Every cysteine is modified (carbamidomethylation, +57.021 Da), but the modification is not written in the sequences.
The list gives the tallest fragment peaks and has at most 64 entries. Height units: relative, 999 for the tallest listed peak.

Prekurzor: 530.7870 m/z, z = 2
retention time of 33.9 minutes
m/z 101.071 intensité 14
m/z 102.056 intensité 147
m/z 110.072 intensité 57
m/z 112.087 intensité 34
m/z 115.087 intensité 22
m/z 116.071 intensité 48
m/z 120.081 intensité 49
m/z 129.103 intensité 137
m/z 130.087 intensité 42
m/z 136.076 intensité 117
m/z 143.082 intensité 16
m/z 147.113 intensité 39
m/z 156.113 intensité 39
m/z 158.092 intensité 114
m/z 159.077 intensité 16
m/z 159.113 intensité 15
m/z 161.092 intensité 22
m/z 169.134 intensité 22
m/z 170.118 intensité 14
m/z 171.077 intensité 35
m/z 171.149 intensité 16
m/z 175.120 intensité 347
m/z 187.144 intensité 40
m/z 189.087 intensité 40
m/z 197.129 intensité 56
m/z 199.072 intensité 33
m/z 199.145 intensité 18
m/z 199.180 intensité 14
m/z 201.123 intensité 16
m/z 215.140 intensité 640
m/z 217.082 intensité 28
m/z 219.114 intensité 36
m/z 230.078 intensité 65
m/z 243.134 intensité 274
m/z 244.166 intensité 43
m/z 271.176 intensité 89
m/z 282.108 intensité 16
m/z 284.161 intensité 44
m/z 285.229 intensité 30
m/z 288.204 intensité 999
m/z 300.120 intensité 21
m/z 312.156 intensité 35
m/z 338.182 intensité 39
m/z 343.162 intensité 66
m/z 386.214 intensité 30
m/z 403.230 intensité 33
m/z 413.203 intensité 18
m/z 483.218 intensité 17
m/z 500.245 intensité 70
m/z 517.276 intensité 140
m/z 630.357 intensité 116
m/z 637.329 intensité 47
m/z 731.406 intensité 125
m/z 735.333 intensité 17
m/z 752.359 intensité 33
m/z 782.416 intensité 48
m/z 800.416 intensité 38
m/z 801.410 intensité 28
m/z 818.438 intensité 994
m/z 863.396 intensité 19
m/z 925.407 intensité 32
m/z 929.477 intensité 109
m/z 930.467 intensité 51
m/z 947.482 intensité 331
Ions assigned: 102.056 is Imm-E, 112.087 is Imm-R-NH3, 158.092 is y(1)-NH3+, 161.092 is internal ST-CO, 171.077 is internal ST-H2O, 175.120 is y(1)+, 189.087 is internal ST, 199.072 is internal ES-H2O, 215.140 is a(2)+, 217.082 is internal ES, 230.078 is internal ND, 243.134 is b(2)+, 271.176 is y(2)-NH3+, 288.204 is y(2)+, 312.156 is b(3)-H2O+, 343.162 is internal IND, 403.230 is y(3)+, 413.203 is b(4)-H2O+, 500.245 is y(4)-NH3+, 517.276 is y(4)+, 630.357 is y(5)+, 731.406 is y(6)+, 801.410 is y(7)-NH3+, 818.438 is y(7)+, 929.477 is y(8)-H2O+, 947.482 is y(8)+
Best candidate: IESTINDLR
Confidence in the match: high, 99%
Not ruled out: n/a
Modified residues: none; Theoretical neutral mass: 1059.5560 Da; Error: +3.2 ppm; Matched intensity: 78%; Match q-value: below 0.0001; Observed mass: 1059.559 Da

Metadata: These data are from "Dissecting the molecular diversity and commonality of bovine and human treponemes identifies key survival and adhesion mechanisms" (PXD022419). Sample conditions: material: cell pellet. Digest: trypsin. Data acquired on Q Exactive.